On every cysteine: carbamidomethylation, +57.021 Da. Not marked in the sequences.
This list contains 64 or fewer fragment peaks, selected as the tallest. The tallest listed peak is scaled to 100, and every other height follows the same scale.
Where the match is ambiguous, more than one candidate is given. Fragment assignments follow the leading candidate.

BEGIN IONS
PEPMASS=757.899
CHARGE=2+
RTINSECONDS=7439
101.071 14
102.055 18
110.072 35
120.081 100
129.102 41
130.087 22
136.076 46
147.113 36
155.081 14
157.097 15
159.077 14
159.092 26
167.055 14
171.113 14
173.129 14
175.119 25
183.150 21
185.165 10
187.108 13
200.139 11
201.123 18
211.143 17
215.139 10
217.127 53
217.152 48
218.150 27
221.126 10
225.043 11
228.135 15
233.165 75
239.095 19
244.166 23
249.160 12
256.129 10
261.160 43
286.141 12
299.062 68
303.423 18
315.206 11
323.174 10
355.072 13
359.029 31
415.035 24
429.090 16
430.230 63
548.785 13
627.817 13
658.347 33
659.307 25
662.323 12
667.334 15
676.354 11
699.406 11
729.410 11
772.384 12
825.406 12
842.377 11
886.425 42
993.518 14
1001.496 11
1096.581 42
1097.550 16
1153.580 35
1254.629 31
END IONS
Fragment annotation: y1 at 147.11; y2 at 218.15; y4 at 430.23; y6 at 659.31; y7 at 772.38; y8 at 886.43; y10^2 at 548.79; y11 at 1153.58; y12 at 1254.63; y12^2 at 627.82; b2 at 261.16; y1-H2O at 129.10; y1-NH3 at 130.09; y2-H2O at 200.14; y2-NH3 at 201.12; a2 at 233.17; internal TGP at 256.13; imm. F at 120.08
First choice: FLTGPLNLNDPDAK - 99%
Mods: none
Monoisotopic mass: 1513.7777 Da
Backbone bonds with an ion: 9 of 13
Taxon: Homo sapiens
Stretches of unproven order: F1-L2, P5-L6, N9-D10, P11-D12

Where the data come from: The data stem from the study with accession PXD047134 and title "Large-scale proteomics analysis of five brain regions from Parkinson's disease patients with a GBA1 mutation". Biological source: Homo sapiens. The sample: material: brain tissue; clinical group: idiopathic Parkinson's disease. Digestion enzyme: trypsin. Acquired on Q Exactive HF with HCD.